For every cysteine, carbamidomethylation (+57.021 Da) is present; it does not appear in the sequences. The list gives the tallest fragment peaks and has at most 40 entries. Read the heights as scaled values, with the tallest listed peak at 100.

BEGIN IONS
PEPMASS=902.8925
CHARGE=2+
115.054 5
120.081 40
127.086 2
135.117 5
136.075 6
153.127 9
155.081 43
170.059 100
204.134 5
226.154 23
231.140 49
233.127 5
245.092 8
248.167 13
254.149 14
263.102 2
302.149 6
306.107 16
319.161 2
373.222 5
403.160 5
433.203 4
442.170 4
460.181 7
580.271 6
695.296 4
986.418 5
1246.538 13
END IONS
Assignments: y2 +GK 204.134; y3 +D 319.161; y4 +N 433.203; y5 +F 580.271; y6 +D 695.296; y9 +SGF 986.418; y11 +PY 1246.538; b2 +[+43.0058]-DF 306.107; b3 +P 403.160; b4 +G 460.181; b4-H2O 442.170; PGV internal 254.149; FPG internal 302.149; imm F 120.081; imm Y 136.075
Likeliest peptide: [+43.0058]-DFPGVPYSGFDFNDGK, probability 0.80
Measured neutral mass: 1803.770 Da

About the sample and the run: Material from Rattus norvegicus was analysed. Sample details: method: nanoLC-MS/MS, data-dependent acquisition, label-free. For digestion, trypsin was used.